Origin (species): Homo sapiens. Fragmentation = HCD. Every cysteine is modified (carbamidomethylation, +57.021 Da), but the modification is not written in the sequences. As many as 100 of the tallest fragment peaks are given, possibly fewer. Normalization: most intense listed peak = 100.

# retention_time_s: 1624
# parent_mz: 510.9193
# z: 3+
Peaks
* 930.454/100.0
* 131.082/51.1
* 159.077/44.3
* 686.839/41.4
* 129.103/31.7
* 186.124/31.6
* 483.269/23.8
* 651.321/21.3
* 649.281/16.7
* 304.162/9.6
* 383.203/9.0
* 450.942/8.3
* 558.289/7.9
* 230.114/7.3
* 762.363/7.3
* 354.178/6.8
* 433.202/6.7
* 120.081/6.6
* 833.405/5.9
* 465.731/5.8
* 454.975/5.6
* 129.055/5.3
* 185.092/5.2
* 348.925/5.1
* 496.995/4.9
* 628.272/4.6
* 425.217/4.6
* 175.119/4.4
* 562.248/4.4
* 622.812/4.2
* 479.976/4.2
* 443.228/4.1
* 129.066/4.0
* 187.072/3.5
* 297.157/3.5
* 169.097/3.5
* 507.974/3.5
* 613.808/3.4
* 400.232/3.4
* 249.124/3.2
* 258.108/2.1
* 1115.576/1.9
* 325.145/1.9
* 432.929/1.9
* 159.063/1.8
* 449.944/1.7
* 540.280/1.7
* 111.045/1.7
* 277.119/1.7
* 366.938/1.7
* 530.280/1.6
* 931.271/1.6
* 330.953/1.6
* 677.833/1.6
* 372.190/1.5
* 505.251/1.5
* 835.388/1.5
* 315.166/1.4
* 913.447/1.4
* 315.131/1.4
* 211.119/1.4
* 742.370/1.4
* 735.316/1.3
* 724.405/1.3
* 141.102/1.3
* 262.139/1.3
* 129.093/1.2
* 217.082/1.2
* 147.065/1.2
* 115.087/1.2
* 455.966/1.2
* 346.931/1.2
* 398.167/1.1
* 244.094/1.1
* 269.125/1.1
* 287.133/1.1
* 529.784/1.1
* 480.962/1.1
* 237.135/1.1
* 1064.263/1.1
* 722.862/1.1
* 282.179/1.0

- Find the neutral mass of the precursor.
  It comes to 1529.736 Da, via (m/z − 1.00728) × 3.

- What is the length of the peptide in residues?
  Number of residues: 15.

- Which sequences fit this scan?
  SAAGEGKPALSEEER (almost certain, 99%)

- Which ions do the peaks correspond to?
  129.066 internal-AG, 131.082 a2, 141.102 internal-PA-CO, 159.077 b2, 169.097 internal-PA, 175.119 y1, 186.124 internal-GK, 187.072 internal-GE, 217.082 internal-SE, 230.114 b3, 244.094 internal-GEG, 258.108 internal-AGE, 269.125 b4-H2O, 287.133 b4, 297.157 internal-EGK-H2O, 304.162 y2, 315.131 internal-AGEG, 315.166 internal-EGK, 325.145 y5²⁺, 372.190 internal-GEGK, 398.167 b5-H2O, 433.202 y3, 465.731 y8²⁺, 529.784 y9²⁺, 558.289 y10²⁺, 562.248 y4, 613.808 y11-H2O²⁺, 622.812 y11²⁺, 649.281 y5, 651.321 y12²⁺, 677.833 y13-H2O²⁺, 686.839 y13²⁺, 762.363 y6, 833.405 y7, 930.454 y8, 1115.576 y10

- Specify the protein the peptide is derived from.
  UBX domain-containing protein 1 (UBXN1, Q04323), residues 77 to 91.

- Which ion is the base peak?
  The peak at m/z 930.454 belongs to y8, i.e. the last 8 residues (PALSEEER), charge 1+.